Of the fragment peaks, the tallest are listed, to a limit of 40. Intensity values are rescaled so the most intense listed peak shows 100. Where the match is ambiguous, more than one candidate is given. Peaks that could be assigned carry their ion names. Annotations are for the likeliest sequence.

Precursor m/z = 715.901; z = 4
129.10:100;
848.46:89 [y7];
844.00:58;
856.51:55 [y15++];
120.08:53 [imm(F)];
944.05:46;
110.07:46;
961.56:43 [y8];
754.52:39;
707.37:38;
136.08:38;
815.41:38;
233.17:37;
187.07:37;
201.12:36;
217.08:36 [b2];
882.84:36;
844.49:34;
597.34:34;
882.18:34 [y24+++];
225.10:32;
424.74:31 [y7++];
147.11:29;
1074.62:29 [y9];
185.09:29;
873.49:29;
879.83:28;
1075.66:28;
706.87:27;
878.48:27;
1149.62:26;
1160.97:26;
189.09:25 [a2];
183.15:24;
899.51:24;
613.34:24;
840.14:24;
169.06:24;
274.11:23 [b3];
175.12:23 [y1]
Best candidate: TDGAMAEFVKVPVTNLLLLPDKVSFR (confidence 90%)
Monoisotopic mass: 2859.5568 Da
Cleavages seen: 7 of 25
From protein: Alcohol dehydrogenase GroES-like domain protein (DEACI_1496, A0A8S0VWG3)
Position in protein: 112-137
Precursor neutral mass: 2859.575 Da
Order not shown by the fragments: T1-D2, A4-V11, P12-L17, P20-F25

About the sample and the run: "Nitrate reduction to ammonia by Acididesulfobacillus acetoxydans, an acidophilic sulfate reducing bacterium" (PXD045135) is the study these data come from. Species of origin: Acididesulfobacillus acetoxydans. Experimental condition: strain: DSM 29876; material: cells; medium: anoxic basal medium with glycerol and yeast extract; time: mid-exponential phase; treatment: sulfate as electron acceptor (20 mM sulfate). The sample was digested using trypsin. Acquired on Orbitrap Exploris 480 with HCD.